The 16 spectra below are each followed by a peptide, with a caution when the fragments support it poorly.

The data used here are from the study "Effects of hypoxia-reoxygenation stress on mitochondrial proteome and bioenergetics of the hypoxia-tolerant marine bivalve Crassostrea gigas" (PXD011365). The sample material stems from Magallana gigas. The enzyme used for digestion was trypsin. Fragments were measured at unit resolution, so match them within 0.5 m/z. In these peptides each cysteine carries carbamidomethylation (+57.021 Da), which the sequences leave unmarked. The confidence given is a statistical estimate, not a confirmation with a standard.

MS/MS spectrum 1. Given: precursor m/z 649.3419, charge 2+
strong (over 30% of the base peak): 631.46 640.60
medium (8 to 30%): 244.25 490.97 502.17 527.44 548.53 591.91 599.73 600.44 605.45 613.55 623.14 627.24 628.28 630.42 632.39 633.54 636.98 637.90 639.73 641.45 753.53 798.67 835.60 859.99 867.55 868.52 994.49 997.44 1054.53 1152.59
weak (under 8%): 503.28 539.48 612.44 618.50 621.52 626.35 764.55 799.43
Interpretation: DSDINITHAALK, probability 0.99
Modifications: none | Order not fixed by the main ion series: I6-T7, H8-K12
Identified fragments:
mz,ion
539.48,y5+
753.53,y7+
867.55,y8+
490.97,y9++
548.53,y10++
591.91,y11++
527.44,b5-H2O+
868.52,y8+ M+1

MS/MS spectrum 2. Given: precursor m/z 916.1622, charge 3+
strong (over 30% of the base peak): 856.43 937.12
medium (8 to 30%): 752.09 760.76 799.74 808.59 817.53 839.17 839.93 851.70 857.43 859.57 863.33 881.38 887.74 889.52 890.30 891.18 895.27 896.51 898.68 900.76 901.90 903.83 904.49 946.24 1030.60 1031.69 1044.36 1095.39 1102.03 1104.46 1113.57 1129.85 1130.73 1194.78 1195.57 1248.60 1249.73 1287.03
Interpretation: YGISPQNVILYGQSIGTVPTIDLAAR, probability 0.60; alternatively another sequence or form, probability 0.40
Identified fragments:
mz,ion
856.43,y8+
1113.57,y11+
859.57,b8+
1248.60,b11+
760.76,b14++
817.53,b15++
896.51,b17++
946.24,b18++
937.12,b18-H2O++
857.43,y8+ M+1
1249.73,b11+ M+1

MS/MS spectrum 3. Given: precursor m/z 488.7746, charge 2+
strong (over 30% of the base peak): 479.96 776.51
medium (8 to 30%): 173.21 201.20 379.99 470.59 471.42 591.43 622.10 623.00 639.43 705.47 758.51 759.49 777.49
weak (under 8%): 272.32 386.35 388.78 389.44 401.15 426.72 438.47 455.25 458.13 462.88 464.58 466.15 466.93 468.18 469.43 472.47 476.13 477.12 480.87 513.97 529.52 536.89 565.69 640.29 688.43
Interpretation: TVANTTTIR, probability 0.99
Modifications: none | Order not fixed by the main ion series: T7-R9
Identified fragments:
mz,ion
389.44,y3+
591.43,y5+
705.47,y6+
776.51,y7+
388.78,y7++
438.47,y8++
201.20,b2+
272.32,b3+
386.35,b4+
688.43,y6-NH3+
758.51,y7-H2O+
759.49,y7-NH3+
379.99,y7-H2O++
469.43,b5-H2O+
173.21,a2+
479.96,precursor-H2O++
777.49,y7+ M+1

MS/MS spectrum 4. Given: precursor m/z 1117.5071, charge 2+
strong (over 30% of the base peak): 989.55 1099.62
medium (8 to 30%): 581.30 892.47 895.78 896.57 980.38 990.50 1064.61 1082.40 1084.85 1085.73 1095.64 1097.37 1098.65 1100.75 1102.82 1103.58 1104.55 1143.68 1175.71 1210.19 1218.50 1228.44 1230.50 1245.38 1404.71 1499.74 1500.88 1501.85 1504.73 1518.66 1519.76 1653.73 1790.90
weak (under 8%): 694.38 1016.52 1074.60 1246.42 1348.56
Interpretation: YFEFENGEDNPPTLFTWK, probability 0.90
Modifications: none | Order not fixed by the main ion series: Y1-E5, G7-E8, P12-T13, F15-K18
Identified fragments:
mz,ion
581.30,y4+
694.38,y5+
892.47,y7+
989.55,y8+
1103.58,y9+
1218.50,y10+
1404.71,y12+
1518.66,y13+
1016.52,b8+
1245.38,b10+
1653.73,b14+
1228.44,b10-NH3+
990.50,y8+ M+1
1104.55,y9+ M+1
1246.42,b10+ M+1
1519.76,y13+ M+1

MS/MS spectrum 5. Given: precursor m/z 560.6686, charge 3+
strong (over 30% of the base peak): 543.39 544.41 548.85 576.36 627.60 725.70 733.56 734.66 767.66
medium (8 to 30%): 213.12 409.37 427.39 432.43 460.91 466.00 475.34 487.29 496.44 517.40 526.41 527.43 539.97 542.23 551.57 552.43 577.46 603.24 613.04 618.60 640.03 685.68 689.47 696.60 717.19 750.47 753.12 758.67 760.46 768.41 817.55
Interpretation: LVTLPPEIGALTNLTK, probability 0.99
Modifications: none | Order not fixed by the main ion series: L1-V2, T3-L4, P5-E7, N13-L14
Identified fragments:
mz,ion
475.34,y4+
576.36,y5+
689.47,y6+
760.46,y7+
817.55,y8+
466.00,y9++
627.60,y12++
734.66,y14++
213.12,b2+
427.39,b4+
750.47,b7+
432.43,b8++
460.91,b9++
496.44,b10++
717.19,b14++
767.66,b15++
487.29,b10-H2O++
758.67,b15-H2O++
409.37,y8++ or b4-H2O+
577.46,y5+ M+1

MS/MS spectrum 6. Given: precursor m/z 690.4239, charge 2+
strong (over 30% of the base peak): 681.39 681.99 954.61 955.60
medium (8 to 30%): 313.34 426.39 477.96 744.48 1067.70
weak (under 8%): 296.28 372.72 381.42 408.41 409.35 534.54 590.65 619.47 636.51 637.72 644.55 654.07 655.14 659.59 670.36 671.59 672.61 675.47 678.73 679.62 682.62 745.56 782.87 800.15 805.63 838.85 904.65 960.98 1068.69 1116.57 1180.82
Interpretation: QAIIPIPYIVPR, probability 0.90
Modifications: none | Order not fixed by the main ion series: Q1-A2, P5-I6, P7-R12
Identified fragments:
mz,ion
744.48,y6+
372.72,y6++
954.61,y8+
477.96,y8++
1067.70,y9+
534.54,y9++
1180.82,y10+
313.34,b3+
426.39,b4+
636.51,b6+
296.28,b3-NH3+
408.41,b4-H2O+
619.47,b6-NH3+
681.39,precursor-H2O++
745.56,y6+ M+1
955.60,y8+ M+1
1068.69,y9+ M+1

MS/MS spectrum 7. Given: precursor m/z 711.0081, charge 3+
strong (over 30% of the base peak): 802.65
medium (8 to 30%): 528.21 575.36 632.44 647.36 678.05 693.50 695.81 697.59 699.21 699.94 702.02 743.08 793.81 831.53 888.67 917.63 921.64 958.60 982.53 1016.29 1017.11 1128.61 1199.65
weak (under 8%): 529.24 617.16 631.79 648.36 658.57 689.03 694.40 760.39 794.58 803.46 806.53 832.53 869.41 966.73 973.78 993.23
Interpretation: NADNIPLMIGNM(+15.99)AIGNWDR, probability 0.90
Modifications: oxidation on M12 | Order not fixed by the main ion series: N1-A2, D3-I5, P6-L7, G10-M12, G15-W17, D18-R19
Identified fragments:
mz,ion
647.36,y5+
760.39,y6+
831.53,y7+
575.36,y10++
631.79,y11++
697.59,y12++
802.65,y14++
973.78,y17++
528.21,b5+
869.41,b8+
982.53,b9+
743.08,b14++
921.64,b17++
529.24,b5+ M+1
648.36,y5+ M+1

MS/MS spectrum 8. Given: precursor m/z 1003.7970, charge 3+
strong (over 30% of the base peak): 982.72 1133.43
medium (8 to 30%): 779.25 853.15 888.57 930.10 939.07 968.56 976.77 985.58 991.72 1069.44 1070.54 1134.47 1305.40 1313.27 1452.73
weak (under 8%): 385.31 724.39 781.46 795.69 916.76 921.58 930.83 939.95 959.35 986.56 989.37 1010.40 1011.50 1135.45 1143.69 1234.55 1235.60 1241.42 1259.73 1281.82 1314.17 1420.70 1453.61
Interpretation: RLDLPEGNDGWQAHDATPQEASEGIM(+15.99)R, probability 0.90
Modifications: oxidation on M26 | Species: Magallana gigas | Order not fixed by the main ion series: R1-D3, L4-E6, N8-D9, G10-A13, P18-E20, A21-E23, G24-R27
Identified fragments:
mz,ion
779.25,y7+
1133.43,y10+
1234.55,y11+
1305.40,y12+
1420.70,y13+
1143.69,y21++
1313.27,y24++
385.31,b3+
724.39,b6+
781.46,b7+
1010.40,b9+
1452.73,b13+
795.69,b14++
853.15,b15++
888.57,b16++
939.07,b17++
1259.73,b23++
930.10,b17-H2O++
991.72,y18-H2O++ or y18-NH3++
1011.50,b9+ M+1
1134.47,y10+ M+1
1235.60,y11+ M+1
1453.61,b13+ M+1

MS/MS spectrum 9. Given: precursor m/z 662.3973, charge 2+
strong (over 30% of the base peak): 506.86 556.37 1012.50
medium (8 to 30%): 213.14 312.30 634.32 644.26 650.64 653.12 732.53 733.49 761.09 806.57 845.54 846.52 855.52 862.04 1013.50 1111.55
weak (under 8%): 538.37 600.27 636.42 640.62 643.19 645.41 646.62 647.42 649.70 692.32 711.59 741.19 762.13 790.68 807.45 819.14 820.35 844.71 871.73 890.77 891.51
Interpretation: VIVPEDAGLAVLK, probability 0.90
Modifications: none | Order not fixed by the main ion series: V1-I2, P4-E5, D6-A7, G8-K13
Identified fragments:
mz,ion
600.27,y6+
1012.50,y10+
506.86,y10++
1111.55,y11+
556.37,y11++
213.14,b2+
312.30,b3+
538.37,b5+
1013.50,y10+ M+1

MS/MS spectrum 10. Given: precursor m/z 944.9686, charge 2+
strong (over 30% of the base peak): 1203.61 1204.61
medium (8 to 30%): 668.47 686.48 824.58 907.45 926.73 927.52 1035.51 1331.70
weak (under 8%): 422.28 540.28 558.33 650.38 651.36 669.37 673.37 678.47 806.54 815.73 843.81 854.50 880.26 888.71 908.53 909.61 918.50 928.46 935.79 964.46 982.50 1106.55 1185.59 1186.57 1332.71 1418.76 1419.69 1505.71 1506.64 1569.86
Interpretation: IQAASSQPAQTQQQTSSK, probability 0.99
Modifications: none | Order not fixed by the main ion series: T15-K18
Identified fragments:
mz,ion
422.28,y4+
678.47,y6+
806.54,y7+
907.45,y8+
1035.51,y9+
1106.55,y10+
1203.61,y11+
1331.70,y12+
1418.76,y13+
1505.71,y14+
824.58,y16++
888.71,y17++
558.33,b6+
686.48,b7+
854.50,b9+
982.50,b10+
1185.59,y11-H2O+
540.28,b6-H2O+
668.47,b7-H2O+
964.46,b10-H2O+
908.53,y8+ M+1
1204.61,y11+ M+1
1332.71,y12+ M+1
1419.69,y13+ M+1
1506.64,y14+ M+1

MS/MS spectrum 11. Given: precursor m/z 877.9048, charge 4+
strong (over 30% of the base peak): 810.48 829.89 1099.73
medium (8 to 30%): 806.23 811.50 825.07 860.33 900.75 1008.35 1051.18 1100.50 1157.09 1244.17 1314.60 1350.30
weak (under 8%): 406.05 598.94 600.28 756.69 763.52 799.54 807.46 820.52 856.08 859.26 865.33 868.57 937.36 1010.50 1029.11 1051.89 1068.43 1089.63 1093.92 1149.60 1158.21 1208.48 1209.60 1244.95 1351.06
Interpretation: LVPDPDAEKPKDWDEEM(+15.99)DGEWEAPLIENPK, probability 0.90
Modifications: oxidation on M17 | Order not fixed by the main ion series: L1-V2, P3-E15, E16-E20, P24-L25, N28-K30
Identified fragments:
mz,ion
600.28,y5+
810.48,y7+
1010.50,y9+
598.94,y10++
1099.73,y28+++
868.57,b15++
1157.09,b20++
1314.60,b22++
1350.30,b23++
900.75,b23+++
1008.35,b26+++
1051.18,b27+++
811.50,y7+ M+1

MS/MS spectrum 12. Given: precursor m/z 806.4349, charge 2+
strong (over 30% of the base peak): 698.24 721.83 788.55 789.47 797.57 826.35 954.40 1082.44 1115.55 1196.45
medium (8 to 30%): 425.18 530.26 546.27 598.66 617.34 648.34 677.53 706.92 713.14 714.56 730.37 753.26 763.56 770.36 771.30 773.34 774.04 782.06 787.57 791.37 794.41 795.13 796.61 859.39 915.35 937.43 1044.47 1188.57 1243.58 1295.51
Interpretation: IALAQANAELAAAQEK, probability 0.99
Modifications: none | Order not fixed by the main ion series: I1-A2, L3-A4, N7-A8, A12-K16
Identified fragments:
mz,ion
546.27,y5+
617.34,y6+
730.37,y7+
859.39,y8+
1044.47,y10+
1115.55,y11+
1243.58,y12+
714.56,y14++
753.26,b8+
797.57,precursor-H2O++

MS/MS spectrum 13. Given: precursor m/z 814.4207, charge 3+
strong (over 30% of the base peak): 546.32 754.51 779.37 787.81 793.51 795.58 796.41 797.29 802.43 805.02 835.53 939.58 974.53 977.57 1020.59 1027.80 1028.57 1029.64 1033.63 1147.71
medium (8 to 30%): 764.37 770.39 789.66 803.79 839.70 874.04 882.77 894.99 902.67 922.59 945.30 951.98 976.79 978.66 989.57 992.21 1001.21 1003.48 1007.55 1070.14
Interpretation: ANVVGPWIENQLDAVASMGIQTK, probability 0.90
Modifications: none | Species: Magallana gigas | Order not fixed by the main ion series: A1-V4, P6-A14, Q21-K23
Identified fragments:
mz,ion
546.32,y5+
764.37,y7+
835.53,y8+
1001.21,y18++
1029.64,y19++
754.51,b14++
803.79,b15++
839.70,b16++
882.77,b17++
976.79,b19++
1033.63,b20++
992.21,y18-H2O++
1070.14,y20-H2O++
874.04,b17-H2O++
939.58,b18-H2O++

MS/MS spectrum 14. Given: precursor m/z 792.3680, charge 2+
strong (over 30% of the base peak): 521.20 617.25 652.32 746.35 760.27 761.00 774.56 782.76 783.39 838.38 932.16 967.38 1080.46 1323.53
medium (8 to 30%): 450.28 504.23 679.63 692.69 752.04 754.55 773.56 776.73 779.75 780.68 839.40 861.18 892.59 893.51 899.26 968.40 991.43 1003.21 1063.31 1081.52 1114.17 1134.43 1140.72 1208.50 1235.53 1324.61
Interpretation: M(+15.99)LDQLEWMATAMK, probability 0.99
Modifications: oxidation on M1 | Order not fixed by the main ion series: M1-L2, A11-K13
Identified fragments:
mz,ion
450.28,y4+
521.20,y5+
652.32,y6+
838.38,y7+
967.38,y8+
1080.46,y9+
1208.50,y10+
1323.53,y11+
617.25,b5+
746.35,b6+
1134.43,b9+
1235.53,b10+
504.23,b4+ or y5-NH3+
783.39,precursor-H2O++
839.40,y7+ M+1
968.40,y8+ M+1
1081.52,y9+ M+1
1324.61,y11+ M+1

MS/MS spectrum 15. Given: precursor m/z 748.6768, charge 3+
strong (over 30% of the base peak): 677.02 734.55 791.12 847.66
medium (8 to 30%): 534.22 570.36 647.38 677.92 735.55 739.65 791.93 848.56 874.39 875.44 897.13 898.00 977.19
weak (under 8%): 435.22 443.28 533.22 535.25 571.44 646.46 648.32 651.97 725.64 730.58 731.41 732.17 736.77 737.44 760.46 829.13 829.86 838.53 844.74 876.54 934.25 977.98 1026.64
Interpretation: QYCVILDPCDESGHPQLGR, probability 0.90
Modifications: only the fixed ones | Species: Magallana gigas | Order not fixed by the main ion series: Q1-Y2, P8-H14, P15-R19
Identified fragments:
mz,ion
570.36,y5+
677.02,y12++
734.55,y13++
791.12,y14++
847.66,y15++
897.13,y16++
977.19,y17++
435.22,b3-NH3+
533.22,b4-H2O+
534.22,b4-NH3+
647.38,b5-NH3+
874.39,b7-H2O+
535.25,b4-NH3+ M+1
571.44,y5+ M+1
648.32,b5-NH3+ M+1

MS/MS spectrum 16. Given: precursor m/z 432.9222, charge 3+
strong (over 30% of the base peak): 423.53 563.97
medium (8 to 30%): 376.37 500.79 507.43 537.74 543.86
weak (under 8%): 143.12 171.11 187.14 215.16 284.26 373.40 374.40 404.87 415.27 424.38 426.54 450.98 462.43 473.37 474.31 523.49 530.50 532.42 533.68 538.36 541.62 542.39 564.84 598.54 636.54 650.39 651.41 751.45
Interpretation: GIILKPELEER, probability 0.90
Modifications: none | Order not fixed by the main ion series: G1-I2, K5-E7, L8-R11
Identified fragments:
mz,ion
450.98,y7++
507.43,y8++
563.97,y9++
171.11,b2+
284.26,b3+
751.45,b7+
143.12,a2+
376.37,b7++ or y9+++